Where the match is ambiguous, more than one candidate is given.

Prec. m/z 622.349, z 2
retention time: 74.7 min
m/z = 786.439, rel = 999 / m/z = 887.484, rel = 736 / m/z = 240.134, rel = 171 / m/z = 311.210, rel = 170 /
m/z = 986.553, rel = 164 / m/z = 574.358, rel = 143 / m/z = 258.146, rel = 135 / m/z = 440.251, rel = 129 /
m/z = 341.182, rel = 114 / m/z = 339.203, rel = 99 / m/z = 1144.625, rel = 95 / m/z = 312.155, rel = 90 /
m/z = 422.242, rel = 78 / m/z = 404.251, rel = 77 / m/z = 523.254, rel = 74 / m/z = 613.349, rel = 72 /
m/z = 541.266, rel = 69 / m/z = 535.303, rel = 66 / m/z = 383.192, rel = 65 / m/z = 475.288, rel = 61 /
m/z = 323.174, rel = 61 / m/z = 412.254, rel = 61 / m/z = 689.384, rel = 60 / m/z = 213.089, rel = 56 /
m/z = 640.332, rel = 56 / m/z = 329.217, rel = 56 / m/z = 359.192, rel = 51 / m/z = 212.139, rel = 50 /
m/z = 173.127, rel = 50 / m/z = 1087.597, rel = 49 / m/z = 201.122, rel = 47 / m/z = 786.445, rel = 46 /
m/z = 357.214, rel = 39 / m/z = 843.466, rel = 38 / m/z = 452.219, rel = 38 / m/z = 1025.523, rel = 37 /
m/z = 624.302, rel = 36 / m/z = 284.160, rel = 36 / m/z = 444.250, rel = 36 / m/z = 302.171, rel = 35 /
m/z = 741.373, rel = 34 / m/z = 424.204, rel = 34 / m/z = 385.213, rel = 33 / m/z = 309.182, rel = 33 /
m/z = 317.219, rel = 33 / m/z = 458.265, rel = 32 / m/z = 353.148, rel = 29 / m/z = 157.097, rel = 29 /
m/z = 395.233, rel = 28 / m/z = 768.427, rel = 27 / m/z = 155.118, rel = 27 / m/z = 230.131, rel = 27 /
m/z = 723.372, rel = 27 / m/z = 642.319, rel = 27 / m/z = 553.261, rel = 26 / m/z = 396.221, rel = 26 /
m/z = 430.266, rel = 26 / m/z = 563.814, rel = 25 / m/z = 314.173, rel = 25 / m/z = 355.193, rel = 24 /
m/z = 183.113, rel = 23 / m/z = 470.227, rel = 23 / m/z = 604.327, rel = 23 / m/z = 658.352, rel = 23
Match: VGTVTPDVASAVK, 99%
Theoretical neutral mass: 1242.6820 Da
Matched intensity: 76%
Backbone bonds with an ion: 10 of 12
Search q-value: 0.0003
Interpreted peaks: y3 = 317.219, y4 = 404.251, y5 = 475.288, y6 = 574.358, y7 = 689.384, y8 = 786.439, y9 = 887.484, y9^2 = 444.250, y10 = 986.553, y11 = 1087.597, y12 = 1144.625, b2 = 157.097, b3 = 258.146, b4 = 357.214, b5 = 458.265, y8-18 = 768.427, y8-17^2 = 385.213, y11-18^2 = 535.303, y12-18^2 = 563.814, b3-18 = 240.134, b4-18 = 339.203, b5-18 = 440.251, a4 = 329.217, a5 = 430.266, precursor-18^2 = 613.349, internal TV-28 = 173.127, internal TV-18 = 183.113, internal TV = 201.122, internal PD = 213.089, internal TVT-18 = 284.160, internal TVT = 302.171, internal PDV = 312.155, internal GTVT = 359.192, internal PDVA = 383.192, internal PDVAS = 470.227, internal PDVASA = 541.266

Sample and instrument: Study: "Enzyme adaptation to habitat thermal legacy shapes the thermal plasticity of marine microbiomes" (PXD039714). Experimental condition: organism: marine sediment microbial community; material: marine sediment proteome. The sample was digested using trypsin. MS instrument: TripleTOF 5600.